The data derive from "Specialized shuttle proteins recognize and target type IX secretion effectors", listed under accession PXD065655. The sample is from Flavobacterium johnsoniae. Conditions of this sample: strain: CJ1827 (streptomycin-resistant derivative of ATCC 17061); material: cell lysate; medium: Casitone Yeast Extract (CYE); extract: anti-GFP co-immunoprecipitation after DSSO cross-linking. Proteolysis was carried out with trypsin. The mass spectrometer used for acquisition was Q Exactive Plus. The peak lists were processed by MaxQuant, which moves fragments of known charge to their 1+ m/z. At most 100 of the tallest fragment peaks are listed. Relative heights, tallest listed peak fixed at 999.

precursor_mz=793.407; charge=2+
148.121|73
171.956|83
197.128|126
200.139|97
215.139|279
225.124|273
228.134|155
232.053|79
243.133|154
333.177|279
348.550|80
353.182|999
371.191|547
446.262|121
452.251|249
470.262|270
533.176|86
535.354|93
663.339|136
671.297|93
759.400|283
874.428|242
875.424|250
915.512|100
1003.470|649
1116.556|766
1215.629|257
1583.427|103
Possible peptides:
- EIQVIEN(deam)NQALADK - strong, 95%
Calculated monoisotopic mass: 1584.7995 Da
Cleavages seen: 8 of 13
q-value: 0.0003
From protein: Dipeptidyl-peptidase-4 (SAMN05444388_101522, A0A1M5GQZ5)
Position in protein: 450-463
Species: Flavobacterium johnsoniae
Precursor neutral mass: 1584.799 Da
Residues whose order the peaks leave open: E1-I2, N8-A10, A12-K14
Fragment assignments: 200.139 int QV-CO, 215.139 a2, 225.124 b2-H2O, 228.134 int QV, 243.133 b2, 333.177 y3, 353.182 b3-H2O, 371.191 b3, 446.262 y4, 452.251 b4-H2O, 470.262 b4, 663.339 y12-H2O^2, 759.400 y7, 874.428 y8, 875.424 y8 M+1, 1003.470 y9, 1116.556 y10, 1215.629 y11